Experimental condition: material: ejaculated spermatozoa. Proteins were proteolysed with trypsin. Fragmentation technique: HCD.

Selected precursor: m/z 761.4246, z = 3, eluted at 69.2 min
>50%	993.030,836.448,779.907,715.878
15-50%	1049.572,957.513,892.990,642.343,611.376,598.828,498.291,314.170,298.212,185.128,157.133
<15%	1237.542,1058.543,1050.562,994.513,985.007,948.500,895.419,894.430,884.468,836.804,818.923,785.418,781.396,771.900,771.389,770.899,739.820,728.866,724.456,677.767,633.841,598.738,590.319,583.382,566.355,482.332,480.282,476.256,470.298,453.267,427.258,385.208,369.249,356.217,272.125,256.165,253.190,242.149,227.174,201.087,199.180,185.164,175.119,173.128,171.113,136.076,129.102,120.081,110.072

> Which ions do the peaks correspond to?
y1 (175.119), y8 (785.418), y12++ (598.828), y13++ (642.343), y14++ (715.878), y15++ (779.907), y16++ (836.448), y17++ (892.990), y18++ (957.513), y19++ (993.030), y20++ (1049.572), b2 (185.128), b3 (298.212), b4 (369.249), b5 (498.291), b6 (611.376), b7 (724.456), y12-NH3++ (590.319), y15-H2O++ (770.899), y15-NH3++ (771.389), y18-H2O++ (948.500), b5-H2O (480.282), a2 (157.133), a5 (470.298), a6 (583.382), int VA (171.113), int LI-CO (199.180), int AE (201.087), int LI (227.174), int LQ (242.149), int SPS (272.125), int IAE (314.170), int ELL (356.217), imm(F) (120.081)

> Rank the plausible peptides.
1. ALIAELLQFSPSARPSAGQVAR [almost certain]

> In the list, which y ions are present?
y1, y8, y12, y13, y14, y15, y16, y17, y18, y19 and y20.